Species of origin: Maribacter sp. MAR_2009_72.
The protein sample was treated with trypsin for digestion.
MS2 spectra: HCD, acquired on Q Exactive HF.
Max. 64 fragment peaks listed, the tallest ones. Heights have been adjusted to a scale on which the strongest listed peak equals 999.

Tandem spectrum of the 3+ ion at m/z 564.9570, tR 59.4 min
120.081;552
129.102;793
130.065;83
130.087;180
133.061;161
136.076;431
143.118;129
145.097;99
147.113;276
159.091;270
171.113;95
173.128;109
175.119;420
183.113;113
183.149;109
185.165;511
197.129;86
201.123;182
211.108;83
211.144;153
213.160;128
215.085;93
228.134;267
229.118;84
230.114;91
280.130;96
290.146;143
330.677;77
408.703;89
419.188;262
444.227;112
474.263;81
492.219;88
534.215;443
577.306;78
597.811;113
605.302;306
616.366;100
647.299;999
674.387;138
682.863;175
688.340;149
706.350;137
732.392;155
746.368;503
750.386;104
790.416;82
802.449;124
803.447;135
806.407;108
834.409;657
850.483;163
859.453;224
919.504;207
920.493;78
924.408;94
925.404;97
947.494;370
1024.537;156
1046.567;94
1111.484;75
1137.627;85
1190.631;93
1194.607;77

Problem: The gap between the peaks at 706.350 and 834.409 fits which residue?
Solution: Gap of 128.059 observed, consistent with residue mass 128.059 for glutamine (Q).

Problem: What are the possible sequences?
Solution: DRYGITQLVLDEDR
Match probability: 0.99
Lower-ranked matches: nothing close

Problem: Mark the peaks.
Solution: 136.08 imm Y | 143.12 int GI-CO | 171.11 int GI | 175.12 y1 | 185.17 int LV-CO | 201.12 int LD-CO | 213.16 int LV | 229.12 int LD | 230.11 int TQ | 290.15 y2 | 408.70 b7-H2O^2 | 419.19 y3 | 492.22 b4 | 534.22 y4 | 577.31 a5 | 605.30 b5 | 647.30 y5 | 688.34 b6-H2O | 706.35 b6 | 746.37 y6 | 834.41 b7 | 859.45 y7 | 919.50 a8 | 947.49 b8 | 1046.57 b9

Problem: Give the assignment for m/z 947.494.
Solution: Ion: b8. m/z: 947.494. Corresponds to the first 8 residues (DRYGITQL), charge 1+.